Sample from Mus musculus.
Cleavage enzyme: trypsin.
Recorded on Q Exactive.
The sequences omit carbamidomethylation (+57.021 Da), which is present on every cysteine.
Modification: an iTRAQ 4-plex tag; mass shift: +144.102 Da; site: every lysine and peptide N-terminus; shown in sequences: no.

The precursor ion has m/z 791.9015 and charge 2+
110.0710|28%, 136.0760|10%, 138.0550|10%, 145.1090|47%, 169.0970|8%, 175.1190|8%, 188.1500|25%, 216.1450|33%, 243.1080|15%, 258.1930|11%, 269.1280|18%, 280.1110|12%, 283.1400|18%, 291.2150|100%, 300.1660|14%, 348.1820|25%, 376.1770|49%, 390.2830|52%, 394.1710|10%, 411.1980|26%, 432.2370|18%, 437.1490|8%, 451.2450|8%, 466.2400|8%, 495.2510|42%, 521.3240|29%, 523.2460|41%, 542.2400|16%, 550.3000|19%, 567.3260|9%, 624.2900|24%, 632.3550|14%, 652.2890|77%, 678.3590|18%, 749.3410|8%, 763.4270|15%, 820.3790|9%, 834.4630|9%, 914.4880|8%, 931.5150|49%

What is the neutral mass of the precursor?
1581.788 Da [(m/z − 1.00728) × 2].

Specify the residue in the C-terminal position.
The residue is lysine (K).

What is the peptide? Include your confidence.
{"ACFEPANQMVK": 0.99}

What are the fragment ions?
291.2150 (y1), 390.2830 (y2), 521.3240 (y3), 763.4270 (y5), 834.4630 (y6), 931.5150 (y7), 216.1450 (b1), 376.1770 (b2), 523.2460 (b3), 652.2890 (b4), 749.3410 (b5), 820.3790 (b6), 632.3550 (y4-NH3), 914.4880 (y7-NH3), 188.1500 (a1), 348.1820 (a2), 495.2510 (a3), 624.2900 (a4), 169.0970 (int(PA)), 243.1080 (int(NQ)), 283.1400 (int(PAN)), 411.1980 (int(PANQ)), 437.1490 (int(CFE)), 542.2400 (int(PANQM)), 145.1090 (cleaved tag)

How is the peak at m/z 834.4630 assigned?
m/z 834.4630 is y6: the last 6 residues (ANQMVK), charge 1+.

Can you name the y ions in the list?
y1, y2, y3, y5, y6 and y7.

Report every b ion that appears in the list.
b1, b2, b3, b4, b5 and b6.

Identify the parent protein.
Tubulin alpha-1A chain (Tuba1a, P68369), residues 294 to 304; the same sequence is also encoded elsewhere (other genes: 5).